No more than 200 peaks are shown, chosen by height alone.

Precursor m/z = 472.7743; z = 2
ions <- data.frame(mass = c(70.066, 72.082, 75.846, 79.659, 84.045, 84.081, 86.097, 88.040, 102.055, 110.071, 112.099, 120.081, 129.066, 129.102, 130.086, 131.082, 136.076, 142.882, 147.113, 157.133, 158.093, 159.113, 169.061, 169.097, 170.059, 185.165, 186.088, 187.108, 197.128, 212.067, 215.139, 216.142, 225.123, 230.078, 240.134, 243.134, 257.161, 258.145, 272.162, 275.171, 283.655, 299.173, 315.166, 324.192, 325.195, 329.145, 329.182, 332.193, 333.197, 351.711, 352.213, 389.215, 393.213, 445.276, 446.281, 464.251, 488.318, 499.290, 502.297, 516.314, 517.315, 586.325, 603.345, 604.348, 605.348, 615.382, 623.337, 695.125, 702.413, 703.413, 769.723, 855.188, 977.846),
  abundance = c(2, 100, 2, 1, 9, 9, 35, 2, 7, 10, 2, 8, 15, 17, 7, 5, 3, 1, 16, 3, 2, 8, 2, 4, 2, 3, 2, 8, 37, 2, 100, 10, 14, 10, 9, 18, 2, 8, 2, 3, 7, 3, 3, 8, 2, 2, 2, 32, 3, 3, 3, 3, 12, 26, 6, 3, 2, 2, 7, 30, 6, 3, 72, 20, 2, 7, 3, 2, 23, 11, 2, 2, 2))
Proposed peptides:
#1 EIVSALGQK	very strong
Mods: none
Intensity explained: 79%
Cleavages seen: 7 of 8
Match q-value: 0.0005
Measured neutral mass: 943.534 Da
Order not fixed by the main ion series: E1-I2
Marked peaks:
72.082,immonium V
84.045,immonium E-H2O
84.081,immonium K-NH3
86.097,immonium L/I
102.055,a1
129.102,y1-H2O
130.086,y1-NH3
147.113,y1
158.093,GQ-CO internal
159.113,VS-CO internal
169.097,VS-H2O internal
186.088,GQ internal
187.108,VS internal
215.139,a2
216.142,a2 13C
225.123,b2-H2O
243.134,b2
257.161,y2-H2O
258.145,y2-NH3
272.162,SAL internal
275.171,y2
299.173,LGQ internal
315.166,y3-NH3
324.192,b3-H2O
325.195,b3-H2O 13C
329.182,SALG internal
332.193,y3
333.197,y3 13C
351.711,y7++
352.213,y7++ 13C
445.276,y4
446.281,y4 13C
499.290,y5-NH3
516.314,y5
517.315,y5 13C
586.325,y6-NH3
603.345,y6
604.348,y6 13C
605.348,y6 13C2
702.413,y7
703.413,y7 13C

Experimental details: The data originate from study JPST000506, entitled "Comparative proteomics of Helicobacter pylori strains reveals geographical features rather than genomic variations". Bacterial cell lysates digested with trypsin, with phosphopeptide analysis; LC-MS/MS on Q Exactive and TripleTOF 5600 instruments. The sample: organism: Helicobacter pylori. Digested with trypsin.